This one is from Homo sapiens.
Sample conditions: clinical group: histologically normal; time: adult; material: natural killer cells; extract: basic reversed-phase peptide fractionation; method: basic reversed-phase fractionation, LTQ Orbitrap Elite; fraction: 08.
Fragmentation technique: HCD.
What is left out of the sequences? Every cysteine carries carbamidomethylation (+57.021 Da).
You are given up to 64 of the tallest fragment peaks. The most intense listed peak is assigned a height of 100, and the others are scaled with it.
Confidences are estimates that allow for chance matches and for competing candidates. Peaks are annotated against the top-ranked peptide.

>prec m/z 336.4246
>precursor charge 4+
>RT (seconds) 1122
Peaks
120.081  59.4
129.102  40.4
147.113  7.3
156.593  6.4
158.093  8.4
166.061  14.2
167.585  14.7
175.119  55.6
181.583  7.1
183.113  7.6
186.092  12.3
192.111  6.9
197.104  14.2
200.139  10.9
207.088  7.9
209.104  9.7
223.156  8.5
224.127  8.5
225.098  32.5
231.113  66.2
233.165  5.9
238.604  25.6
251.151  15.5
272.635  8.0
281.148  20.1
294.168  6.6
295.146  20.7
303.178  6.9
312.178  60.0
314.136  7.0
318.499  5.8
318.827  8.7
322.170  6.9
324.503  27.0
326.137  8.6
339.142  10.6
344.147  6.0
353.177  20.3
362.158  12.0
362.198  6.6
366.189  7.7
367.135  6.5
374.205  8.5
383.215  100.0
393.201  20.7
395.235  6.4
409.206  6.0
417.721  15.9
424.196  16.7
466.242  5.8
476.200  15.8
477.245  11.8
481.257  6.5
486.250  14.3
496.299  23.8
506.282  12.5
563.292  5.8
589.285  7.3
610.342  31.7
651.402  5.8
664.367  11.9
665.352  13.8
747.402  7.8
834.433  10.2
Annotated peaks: 175.119 = y1 +R, 312.178 = y2 +H, 156.593 = y2++, 383.215 = y3 +A, 192.111 = y3++, 496.299 = y4 +I, 610.342 = y5 +N, 747.402 = y6 +H, 374.205 = y6++, 834.433 = y7 +S, 417.721 = y7++, 486.250 = y8++ +H, 324.503 = y8+++, 362.198 = y9+++ +L, 424.196 = b7++, 158.093 = y1-NH3, 294.168 = y2-H2O, 366.189 = y3-NH3, 409.206 = y7-NH3++, 477.245 = y8-H2O++, 231.113 = a2, 197.104 = internal-HS-CO, 207.088 = internal-HS-H2O, 209.104 = internal-AH, 223.156 = internal-LH-CO, 225.098 = internal-HS, 251.151 = internal-LH, 339.142 = internal-SHN, 344.147 = internal-HSH-H2O, 362.158 = internal-HSH, 476.200 = internal-HSHN, 120.081 = imm. F
Possible identities:
#1 (pyro)-QFLHSHNIAHR - 99%
PTMs: cyclisation to pyroglutamate on the N-terminus
Chemical formula: C60H87N21O15
Precursor mass error: +0.2 ppm
Cleavages seen: 9 of 10
Neutral mass: 1341.669 Da